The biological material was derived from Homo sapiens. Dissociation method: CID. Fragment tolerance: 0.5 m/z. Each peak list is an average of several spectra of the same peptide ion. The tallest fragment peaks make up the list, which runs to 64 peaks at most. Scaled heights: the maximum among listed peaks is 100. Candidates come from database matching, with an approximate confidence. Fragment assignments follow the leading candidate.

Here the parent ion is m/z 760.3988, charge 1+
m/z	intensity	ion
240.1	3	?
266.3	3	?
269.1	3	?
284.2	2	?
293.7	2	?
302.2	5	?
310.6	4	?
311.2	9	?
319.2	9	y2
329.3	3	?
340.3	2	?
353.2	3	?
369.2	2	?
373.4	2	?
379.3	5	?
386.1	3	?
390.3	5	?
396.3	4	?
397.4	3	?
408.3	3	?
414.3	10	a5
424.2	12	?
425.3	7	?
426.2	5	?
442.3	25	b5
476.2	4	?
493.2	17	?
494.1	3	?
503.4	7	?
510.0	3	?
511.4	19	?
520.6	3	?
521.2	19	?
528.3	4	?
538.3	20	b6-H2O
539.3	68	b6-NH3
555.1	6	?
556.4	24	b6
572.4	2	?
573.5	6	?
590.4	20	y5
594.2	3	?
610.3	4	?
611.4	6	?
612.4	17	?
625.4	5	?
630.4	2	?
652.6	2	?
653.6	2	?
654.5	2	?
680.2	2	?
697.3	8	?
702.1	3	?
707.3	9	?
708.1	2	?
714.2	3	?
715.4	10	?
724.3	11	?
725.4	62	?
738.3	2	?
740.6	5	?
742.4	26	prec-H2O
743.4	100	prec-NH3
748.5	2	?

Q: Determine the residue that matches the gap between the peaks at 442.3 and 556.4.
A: They sit 114.1 apart, and that matches asparagine (N) (residue mass 114.0).

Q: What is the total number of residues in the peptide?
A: Its length is 7 residues.

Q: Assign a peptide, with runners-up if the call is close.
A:
1) GISLANW (99%)

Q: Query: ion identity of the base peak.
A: m/z 743.4 corresponds to prec-NH3, i.e. the whole peptide after loss of ammonia.

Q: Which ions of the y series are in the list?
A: y2 and y5.

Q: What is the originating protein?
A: Lysozyme C (LYZ, P61626), residues 40 to 46.

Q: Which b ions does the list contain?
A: b5 and b6.